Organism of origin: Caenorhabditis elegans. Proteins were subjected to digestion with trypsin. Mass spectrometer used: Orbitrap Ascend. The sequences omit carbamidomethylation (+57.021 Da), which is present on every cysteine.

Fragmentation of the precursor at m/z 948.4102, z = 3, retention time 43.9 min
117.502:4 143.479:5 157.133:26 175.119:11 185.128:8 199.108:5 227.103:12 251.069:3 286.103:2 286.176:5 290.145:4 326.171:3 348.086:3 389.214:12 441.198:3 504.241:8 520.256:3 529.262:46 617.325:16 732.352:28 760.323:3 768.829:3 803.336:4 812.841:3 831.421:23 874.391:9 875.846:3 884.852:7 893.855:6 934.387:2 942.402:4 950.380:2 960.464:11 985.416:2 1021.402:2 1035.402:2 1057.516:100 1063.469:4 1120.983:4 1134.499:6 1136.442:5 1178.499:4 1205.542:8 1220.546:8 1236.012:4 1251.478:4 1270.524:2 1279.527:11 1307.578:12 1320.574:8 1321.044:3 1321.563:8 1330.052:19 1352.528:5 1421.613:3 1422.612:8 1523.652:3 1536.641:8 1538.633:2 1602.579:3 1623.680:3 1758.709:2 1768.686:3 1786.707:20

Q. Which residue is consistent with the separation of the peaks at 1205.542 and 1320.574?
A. The gap amounts to 115.032; the matching residue is aspartate (D) at residue mass 115.027.

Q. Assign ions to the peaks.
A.
175.119: y1
290.145: y2
389.214: y3
504.241: y4
617.325: y5
732.352: y6
831.421: y7
960.464: y8
1057.516: y9
529.262: y9++
1220.546: y10
1307.578: y11
1422.612: y12
1523.652: y13
985.416: y17++
1063.469: y18++
1120.983: y19++
1178.499: y20++
1236.012: y21++
1279.527: y22++
1330.052: y23++
185.128: b2
286.176: b3
874.391: b8
1134.499: b10
1205.542: b11
1320.574: b12
1421.613: b13
1536.641: b14
768.829: b14++
1623.680: b15
1786.707: b16
893.855: b16++
520.256: y9-H2O++
1270.524: y22-H2O++
1321.044: y23-H2O++
803.336: b15-H2O++
1768.686: b16-H2O
884.852: b16-H2O++
157.133: a2
1758.709: a16
199.108: int PE-CO
227.103: int PE
251.069: int SM(diox)
326.171: int PEV
441.198: int PEVD

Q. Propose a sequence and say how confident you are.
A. ALTSDDDRPYADTDSM(diox)PEVDLDVDR (probable, 90%)

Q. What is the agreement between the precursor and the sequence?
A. Taking 948.4102 as the calculated m/z, the error equals 0.0 ppm.

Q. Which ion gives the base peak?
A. Assignment for m/z 1057.516: y9, i.e. the last 9 residues (PEVDLDVDR), charge 1+.

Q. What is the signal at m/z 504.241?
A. At m/z 504.241 the ion is y4, which denotes the last 4 residues (DVDR), charge 1+.

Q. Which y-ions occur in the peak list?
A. y1, y2, y3, y4, y5, y6, y7, y8, y9, y10, y11, y12, y13, y17, y18, y19, y20, y21, y22 and y23.